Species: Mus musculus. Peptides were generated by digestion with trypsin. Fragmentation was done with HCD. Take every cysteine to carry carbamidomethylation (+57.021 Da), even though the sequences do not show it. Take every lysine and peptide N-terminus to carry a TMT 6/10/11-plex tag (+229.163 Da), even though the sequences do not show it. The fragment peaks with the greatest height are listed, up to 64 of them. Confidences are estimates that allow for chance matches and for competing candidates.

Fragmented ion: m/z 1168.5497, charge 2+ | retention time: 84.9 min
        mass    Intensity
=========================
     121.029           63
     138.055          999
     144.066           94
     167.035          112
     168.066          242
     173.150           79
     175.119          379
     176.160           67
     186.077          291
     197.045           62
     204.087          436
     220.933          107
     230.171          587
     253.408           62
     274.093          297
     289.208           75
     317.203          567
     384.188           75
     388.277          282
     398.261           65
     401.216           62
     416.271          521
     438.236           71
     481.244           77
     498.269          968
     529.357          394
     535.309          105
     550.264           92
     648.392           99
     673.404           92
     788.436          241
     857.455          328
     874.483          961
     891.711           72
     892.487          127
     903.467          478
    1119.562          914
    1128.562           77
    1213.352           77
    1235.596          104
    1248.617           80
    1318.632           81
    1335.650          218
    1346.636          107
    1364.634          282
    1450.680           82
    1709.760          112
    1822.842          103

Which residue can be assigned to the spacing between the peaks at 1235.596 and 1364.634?
The peaks are 129.038 apart, matching glutamate (E) with residue mass 129.043.

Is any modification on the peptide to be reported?
Yes, record phosphorylation on S16.

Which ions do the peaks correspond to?
y1 at 175.119, whole tag at 230.171, a1 at 289.208, b1 at 317.203, y3-NH3 at 384.188, a2 at 388.277, b2-H2O at 398.261, y3 at 401.216, b2 at 416.271, y4-NH3 at 481.244, y4 at 498.269, b3 at 529.357, b5 at 673.404, b6 at 788.436, y8-H3PO4 at 874.483, b7 at 903.467, prec-H3PO4++ at 1119.562, b11 at 1235.596, y12-H3PO4 at 1248.617, y13-H3PO4 at 1335.650, b12-H2O at 1346.636, b12 at 1364.634, y14-H3PO4 at 1450.680, y17-H3PO4 at 1709.760, y18-H3PO4 at 1822.842

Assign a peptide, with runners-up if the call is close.
1) SVLSGDDSTGSEPPLS[Phospho]PPER, 0.98

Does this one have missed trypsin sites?
No missed cleavages.

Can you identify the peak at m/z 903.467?
It is b7 at m/z 903.467: the first 7 residues (SVLSGDD), charge 1+.

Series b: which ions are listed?
b1, b2, b3, b5, b6, b7, b11 and b12.